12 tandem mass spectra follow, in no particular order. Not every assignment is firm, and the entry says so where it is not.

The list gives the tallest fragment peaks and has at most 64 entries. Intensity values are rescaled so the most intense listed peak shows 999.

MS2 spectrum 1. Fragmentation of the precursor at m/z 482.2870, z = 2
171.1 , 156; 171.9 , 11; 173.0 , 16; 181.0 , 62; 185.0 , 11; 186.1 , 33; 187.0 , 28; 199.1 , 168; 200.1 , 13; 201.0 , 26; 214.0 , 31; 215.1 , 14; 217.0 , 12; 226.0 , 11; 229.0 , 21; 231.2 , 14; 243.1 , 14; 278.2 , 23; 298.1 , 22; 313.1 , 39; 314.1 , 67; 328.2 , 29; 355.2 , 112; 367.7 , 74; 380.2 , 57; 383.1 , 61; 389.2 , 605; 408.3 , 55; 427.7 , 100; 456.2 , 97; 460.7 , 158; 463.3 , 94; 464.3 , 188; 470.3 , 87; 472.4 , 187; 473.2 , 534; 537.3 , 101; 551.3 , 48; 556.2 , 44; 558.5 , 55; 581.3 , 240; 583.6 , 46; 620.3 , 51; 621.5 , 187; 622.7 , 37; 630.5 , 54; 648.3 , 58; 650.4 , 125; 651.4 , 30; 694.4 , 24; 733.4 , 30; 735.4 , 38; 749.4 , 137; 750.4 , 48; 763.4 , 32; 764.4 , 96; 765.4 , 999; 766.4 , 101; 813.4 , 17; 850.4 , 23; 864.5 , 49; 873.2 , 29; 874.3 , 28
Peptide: VVDLEGSLK[Label:2H(4)]
Estimated probability: 99%
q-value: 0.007; Protein's organism: Homo sapiens; Order not fixed by the main ion series: G6-L8
Identified fragments: 408.3 y4; 537.3 y5; 650.4 y6; 765.4 y7; 864.5 y8; 199.1 b2; 314.1 b3; 556.2 b5; 813.4 b8; 181.0 b2-18; 171.1 a2; 473.2 precursor-18^2; 651.4 y6 13C; 766.4 y7 13C

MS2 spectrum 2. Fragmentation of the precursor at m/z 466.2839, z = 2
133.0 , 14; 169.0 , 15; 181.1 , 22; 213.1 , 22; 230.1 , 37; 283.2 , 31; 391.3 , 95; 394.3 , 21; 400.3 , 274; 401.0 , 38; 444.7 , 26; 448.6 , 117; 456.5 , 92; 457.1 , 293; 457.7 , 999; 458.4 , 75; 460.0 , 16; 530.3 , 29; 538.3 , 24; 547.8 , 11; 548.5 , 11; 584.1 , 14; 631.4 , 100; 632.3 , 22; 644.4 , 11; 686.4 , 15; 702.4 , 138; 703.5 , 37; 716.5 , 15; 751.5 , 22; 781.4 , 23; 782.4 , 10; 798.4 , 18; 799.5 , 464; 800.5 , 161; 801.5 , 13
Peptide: K[Label:2H(4)]PATSYVR[Label:13C(6)]
Estimated probability: 99%
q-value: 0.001; Protein's organism: Homo sapiens; Order not fixed by the main ion series: S5-V7
Identified fragments: 181.1 y1; 530.3 y4; 631.4 y5; 702.4 y6; 799.5 y7; 400.3 y7^2; 230.1 b2; 751.5 b7; 781.4 y7-18; 391.3 y7-18^2; 213.1 b2-17; 283.2 b3-18; 457.7 precursor-18^2; 632.3 y5 13C; 703.5 y6 13C; 800.5 y7 13C

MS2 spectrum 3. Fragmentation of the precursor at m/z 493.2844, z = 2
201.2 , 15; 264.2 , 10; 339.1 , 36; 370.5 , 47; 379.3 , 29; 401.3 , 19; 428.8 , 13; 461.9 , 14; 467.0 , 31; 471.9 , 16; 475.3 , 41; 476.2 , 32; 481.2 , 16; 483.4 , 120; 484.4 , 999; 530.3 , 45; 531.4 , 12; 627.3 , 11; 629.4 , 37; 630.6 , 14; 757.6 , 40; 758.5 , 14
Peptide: EVQVEHIK[Label:2H(4)]
Estimated probability: 99%
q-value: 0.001; Protein's organism: Homo sapiens; Order not fixed by the main ion series: E1-V2, I7-K8
Identified fragments: 264.2 y2; 401.3 y3; 530.3 y4; 629.4 y5; 757.6 y6; 379.3 y6^2; 339.1 b3-18; 484.4 precursor-18^2; 531.4 y4 13C; 630.6 y5 13C; 758.5 y6 13C

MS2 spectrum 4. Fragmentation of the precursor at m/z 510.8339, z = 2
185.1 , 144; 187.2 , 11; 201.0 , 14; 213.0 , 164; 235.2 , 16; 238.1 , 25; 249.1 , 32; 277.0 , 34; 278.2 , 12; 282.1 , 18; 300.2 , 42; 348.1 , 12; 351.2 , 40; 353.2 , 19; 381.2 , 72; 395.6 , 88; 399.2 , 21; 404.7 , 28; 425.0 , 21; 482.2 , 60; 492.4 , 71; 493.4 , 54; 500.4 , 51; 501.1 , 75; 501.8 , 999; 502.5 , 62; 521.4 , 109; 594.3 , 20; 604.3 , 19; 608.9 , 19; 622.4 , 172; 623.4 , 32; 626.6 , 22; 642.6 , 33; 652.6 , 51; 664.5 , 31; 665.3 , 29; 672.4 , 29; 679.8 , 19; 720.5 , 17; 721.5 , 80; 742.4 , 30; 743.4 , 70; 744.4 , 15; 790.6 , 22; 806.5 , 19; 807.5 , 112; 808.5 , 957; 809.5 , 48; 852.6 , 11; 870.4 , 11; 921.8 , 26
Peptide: VLSVTGILSK[Label:2H(4)]
Estimated probability: 99%
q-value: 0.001; Protein's organism: Homo sapiens; Order not fixed by the main ion series: V1-L2, G6-I7, S9-K10
Identified fragments: 238.1 y2; 351.2 y3; 521.4 y5; 622.4 y6; 721.5 y7; 808.5 y8; 213.0 b2; 300.2 b3; 399.2 b4; 500.4 b5; 790.6 y8-18; 381.2 b4-18; 482.2 b5-18; 185.1 a2; 501.8 precursor-18^2; 623.4 y6 13C; 809.5 y8 13C

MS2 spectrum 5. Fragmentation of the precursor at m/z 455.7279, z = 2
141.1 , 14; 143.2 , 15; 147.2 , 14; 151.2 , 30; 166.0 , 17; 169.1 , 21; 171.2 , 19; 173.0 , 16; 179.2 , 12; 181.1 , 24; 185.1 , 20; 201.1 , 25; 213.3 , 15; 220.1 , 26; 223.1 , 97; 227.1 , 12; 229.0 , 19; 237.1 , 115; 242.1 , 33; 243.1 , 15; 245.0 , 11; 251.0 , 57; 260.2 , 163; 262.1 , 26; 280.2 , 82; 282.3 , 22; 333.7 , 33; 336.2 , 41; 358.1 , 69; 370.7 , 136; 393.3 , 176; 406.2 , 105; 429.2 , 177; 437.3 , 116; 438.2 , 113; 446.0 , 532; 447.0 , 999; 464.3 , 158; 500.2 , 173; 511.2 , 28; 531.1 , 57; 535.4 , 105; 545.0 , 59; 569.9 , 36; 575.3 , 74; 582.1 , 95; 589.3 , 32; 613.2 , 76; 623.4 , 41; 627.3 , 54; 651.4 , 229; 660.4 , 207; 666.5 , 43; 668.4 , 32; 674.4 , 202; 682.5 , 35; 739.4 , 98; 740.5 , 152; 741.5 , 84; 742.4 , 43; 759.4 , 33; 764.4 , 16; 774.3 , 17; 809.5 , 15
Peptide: EDMAALEK[Label:2H(4)]
Estimated probability: 99%
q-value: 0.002; Order not fixed by the main ion series: E1-D2
Identified fragments: 151.2 y1; 280.2 y2; 393.3 y3; 464.3 y4; 535.4 y5; 666.5 y6; 333.7 y6^2; 262.1 y2-18; 358.1 b3-18; 429.2 b4-18; 500.2 b5-18; 613.2 b6-18; 447.0 precursor-18^2

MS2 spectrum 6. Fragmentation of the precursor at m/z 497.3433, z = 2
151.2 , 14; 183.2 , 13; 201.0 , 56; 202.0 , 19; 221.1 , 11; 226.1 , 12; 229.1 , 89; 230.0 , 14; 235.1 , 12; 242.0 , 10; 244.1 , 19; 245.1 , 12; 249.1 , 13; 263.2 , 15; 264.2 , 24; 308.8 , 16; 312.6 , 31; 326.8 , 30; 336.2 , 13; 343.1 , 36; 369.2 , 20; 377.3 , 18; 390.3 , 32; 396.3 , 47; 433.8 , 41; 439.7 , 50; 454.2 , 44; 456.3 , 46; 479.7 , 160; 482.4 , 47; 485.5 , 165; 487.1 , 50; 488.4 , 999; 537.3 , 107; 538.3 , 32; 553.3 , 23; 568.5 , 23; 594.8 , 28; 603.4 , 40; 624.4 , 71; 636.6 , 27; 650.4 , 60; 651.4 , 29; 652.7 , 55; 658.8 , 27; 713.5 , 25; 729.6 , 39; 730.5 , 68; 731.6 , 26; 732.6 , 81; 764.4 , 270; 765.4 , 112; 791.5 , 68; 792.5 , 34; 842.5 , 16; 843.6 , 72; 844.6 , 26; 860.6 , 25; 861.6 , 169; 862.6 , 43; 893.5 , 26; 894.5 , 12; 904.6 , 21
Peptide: K[Label:2H(4)]EEILLIK[Label:2H(4)]
Estimated probability: 99%
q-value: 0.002; Protein's organism: Homo sapiens; Order not fixed by the main ion series: none
Identified fragments: 151.2 y1; 264.2 y2; 377.3 y3; 603.4 y5; 732.6 y6; 861.6 y7; 730.5 b6; 713.5 b6-17; 488.4 precursor-18^2; 731.6 b6 13C; 862.6 y7 13C

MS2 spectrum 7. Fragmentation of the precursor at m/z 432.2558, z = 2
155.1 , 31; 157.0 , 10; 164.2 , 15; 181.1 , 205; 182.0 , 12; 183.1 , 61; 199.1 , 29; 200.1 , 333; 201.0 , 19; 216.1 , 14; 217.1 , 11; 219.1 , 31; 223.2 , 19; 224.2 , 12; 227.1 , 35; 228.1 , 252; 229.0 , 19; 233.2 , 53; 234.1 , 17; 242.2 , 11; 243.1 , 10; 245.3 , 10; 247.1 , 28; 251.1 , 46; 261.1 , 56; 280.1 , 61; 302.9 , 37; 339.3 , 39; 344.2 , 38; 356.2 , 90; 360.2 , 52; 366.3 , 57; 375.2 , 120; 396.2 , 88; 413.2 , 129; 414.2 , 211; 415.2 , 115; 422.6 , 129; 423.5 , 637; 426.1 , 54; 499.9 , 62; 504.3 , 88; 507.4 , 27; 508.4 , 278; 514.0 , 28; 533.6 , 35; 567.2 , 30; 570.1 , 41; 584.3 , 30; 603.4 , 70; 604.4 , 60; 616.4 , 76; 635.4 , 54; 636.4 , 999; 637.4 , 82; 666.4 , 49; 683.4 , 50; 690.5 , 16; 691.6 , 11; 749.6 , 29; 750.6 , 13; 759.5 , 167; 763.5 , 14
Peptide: NLQDLVR[Label:13C(6)]
Estimated probability: 98%
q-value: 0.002; Protein's organism: Homo sapiens; Order not fixed by the main ion series: D4-L5
Identified fragments: 181.1 y1; 280.1 y2; 508.4 y4; 636.4 y5; 749.6 y6; 228.1 b2; 356.2 b3; 584.3 b5; 683.4 b6; 339.3 b3-17; 666.4 b6-17; 200.1 a2; 375.2 y6^2 or y3-18; 423.5 precursor-18^2; 637.4 y5 13C; 750.6 y6 13C

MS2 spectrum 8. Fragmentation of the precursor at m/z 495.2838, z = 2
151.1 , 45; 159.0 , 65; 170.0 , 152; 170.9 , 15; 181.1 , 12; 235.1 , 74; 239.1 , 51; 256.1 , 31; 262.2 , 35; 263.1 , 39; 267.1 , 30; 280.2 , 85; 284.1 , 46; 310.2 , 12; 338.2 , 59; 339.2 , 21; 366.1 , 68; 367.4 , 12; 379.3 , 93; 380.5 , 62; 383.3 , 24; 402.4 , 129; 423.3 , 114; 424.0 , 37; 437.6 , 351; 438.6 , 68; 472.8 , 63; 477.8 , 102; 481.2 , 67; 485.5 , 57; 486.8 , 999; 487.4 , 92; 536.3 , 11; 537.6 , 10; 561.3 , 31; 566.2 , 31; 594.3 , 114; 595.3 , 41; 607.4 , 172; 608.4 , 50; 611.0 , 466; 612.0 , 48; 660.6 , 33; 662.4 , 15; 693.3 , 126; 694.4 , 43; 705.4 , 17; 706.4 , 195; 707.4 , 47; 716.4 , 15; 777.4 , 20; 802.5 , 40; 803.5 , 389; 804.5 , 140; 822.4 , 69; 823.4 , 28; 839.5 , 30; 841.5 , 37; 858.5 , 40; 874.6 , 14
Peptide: WPVDLVEK[Label:2H(4)]
Estimated probability: 99%
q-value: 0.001; Protein's organism: Homo sapiens; Order not fixed by the main ion series: D4-L5
Identified fragments: 151.1 y1; 280.2 y2; 379.3 y3; 607.4 y5; 706.4 y6; 803.5 y7; 402.4 y7^2; 284.1 b2; 383.3 b3; 839.5 b7; 262.2 y2-18; 263.1 y2-17; 594.3 b5-17; 256.1 a2; 486.8 precursor-18^2; 595.3 b5-17 13C; 608.4 y5 13C; 707.4 y6 13C; 804.5 y7 13C

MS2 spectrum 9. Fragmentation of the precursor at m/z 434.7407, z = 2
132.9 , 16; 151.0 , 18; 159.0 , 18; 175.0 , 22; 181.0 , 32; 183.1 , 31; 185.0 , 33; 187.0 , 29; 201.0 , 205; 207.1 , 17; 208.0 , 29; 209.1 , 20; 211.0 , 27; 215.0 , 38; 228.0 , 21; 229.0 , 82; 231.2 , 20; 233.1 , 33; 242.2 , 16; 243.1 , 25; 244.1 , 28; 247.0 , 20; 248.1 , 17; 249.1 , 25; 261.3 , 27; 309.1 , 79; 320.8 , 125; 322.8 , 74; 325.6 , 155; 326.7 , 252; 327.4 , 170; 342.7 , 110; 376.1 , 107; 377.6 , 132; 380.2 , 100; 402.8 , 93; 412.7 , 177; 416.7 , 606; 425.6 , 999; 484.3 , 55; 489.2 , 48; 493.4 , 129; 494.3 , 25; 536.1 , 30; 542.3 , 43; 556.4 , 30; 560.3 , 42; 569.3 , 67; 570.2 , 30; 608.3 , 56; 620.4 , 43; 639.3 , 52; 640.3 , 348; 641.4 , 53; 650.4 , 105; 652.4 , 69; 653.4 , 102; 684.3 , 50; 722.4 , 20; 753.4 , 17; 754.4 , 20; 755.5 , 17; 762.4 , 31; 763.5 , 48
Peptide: DIM[Oxidation]LATGK[Label:2H(4)]
Estimated probability: 99%
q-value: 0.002; Protein's organism: Homo sapiens; Order not fixed by the main ion series: D1-I2, G7-K8
Identified fragments: 208.0 y2; 309.1 y3; 380.2 y4; 493.4 y5; 640.3 y6; 320.8 y6^2; 229.0 b2; 376.1 b3; 489.2 b4; 560.3 b5; 211.0 b2-18; 542.3 b5-18; 201.0 a2; 425.6 precursor-18^2; 494.3 y5 13C; 641.4 y6 13C

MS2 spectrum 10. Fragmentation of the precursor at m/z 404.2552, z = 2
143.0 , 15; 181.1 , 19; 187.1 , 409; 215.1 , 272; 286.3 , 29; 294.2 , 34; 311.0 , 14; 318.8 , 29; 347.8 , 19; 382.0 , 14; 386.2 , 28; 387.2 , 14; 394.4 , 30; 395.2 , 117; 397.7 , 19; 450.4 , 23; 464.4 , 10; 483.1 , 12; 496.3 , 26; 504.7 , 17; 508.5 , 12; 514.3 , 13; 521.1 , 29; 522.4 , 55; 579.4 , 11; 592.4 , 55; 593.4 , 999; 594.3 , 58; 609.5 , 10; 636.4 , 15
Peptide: TIADIIR[Label:13C(6)]
Estimated probability: 95%
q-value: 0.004; Order not fixed by the main ion series: T1-I2, D4-I5, I6-R7
Identified fragments: 294.2 y2; 522.4 y4; 593.4 y5; 215.1 b2; 286.3 b3; 496.3 b5-18; 187.1 a2; 395.2 precursor-18^2; 594.3 y5 13C

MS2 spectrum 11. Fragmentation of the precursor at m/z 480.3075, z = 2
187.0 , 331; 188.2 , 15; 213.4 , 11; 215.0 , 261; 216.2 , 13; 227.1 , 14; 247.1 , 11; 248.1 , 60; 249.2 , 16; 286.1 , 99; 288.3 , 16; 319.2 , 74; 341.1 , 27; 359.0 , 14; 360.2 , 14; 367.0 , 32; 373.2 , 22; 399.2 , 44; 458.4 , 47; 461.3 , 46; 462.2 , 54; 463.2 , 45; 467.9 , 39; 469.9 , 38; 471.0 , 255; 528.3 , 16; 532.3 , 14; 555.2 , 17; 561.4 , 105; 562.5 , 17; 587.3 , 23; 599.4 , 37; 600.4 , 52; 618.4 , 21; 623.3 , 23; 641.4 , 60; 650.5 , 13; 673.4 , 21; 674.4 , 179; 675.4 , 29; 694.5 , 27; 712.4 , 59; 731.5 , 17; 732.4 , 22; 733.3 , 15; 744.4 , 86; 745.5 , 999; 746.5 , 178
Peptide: TLALELAPK[Label:2H(4)]
Estimated probability: 99%
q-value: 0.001; Protein's organism: Homo sapiens; Order not fixed by the main ion series: T1-L2, P8-K9
Identified fragments: 248.1 y2; 319.2 y3; 561.4 y5; 674.4 y6; 745.5 y7; 373.2 y7^2; 215.0 b2; 286.1 b3; 399.2 b4; 528.3 b5; 641.4 b6; 712.4 b7; 623.3 b6-18; 694.5 b7-18; 187.0 a2; 562.5 y5 13C; 675.4 y6 13C; 746.5 y7 13C

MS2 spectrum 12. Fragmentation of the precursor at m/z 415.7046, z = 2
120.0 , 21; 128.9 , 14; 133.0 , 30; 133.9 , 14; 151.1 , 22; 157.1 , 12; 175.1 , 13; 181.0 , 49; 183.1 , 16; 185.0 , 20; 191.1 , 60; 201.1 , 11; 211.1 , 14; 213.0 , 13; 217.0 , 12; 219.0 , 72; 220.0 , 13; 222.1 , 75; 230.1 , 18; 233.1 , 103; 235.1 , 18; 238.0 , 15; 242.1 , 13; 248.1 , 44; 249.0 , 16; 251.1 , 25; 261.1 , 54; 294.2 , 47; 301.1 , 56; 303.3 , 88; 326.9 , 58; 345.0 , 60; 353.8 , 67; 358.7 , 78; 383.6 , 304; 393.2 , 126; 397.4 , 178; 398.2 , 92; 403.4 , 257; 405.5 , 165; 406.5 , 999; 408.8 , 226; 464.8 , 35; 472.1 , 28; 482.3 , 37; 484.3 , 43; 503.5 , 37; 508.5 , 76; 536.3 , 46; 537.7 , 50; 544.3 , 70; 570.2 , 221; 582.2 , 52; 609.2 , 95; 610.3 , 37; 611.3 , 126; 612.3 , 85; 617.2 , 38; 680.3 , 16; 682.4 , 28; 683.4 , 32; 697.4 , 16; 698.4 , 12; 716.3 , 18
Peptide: M[Oxidation]AQFDAK[Label:2H(4)]
Estimated probability: 70%
Identified fragments: 151.1 y1; 222.1 y2; 484.3 y4; 683.4 y6; 219.0 b2; 609.2 b5; 133.0 y1-18; 191.1 a2; 406.5 precursor-18^2; 610.3 b5 13C

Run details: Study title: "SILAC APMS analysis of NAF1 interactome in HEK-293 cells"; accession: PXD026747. The sample was obtained from Homo sapiens. Conditions of this sample: strain: Flp-In T-REx 293; material: cells; time: 3 h induction. The proteins had been digested by trypsin. Instrument: LTQ Orbitrap Elite. Fragment tolerance: 0.5 m/z.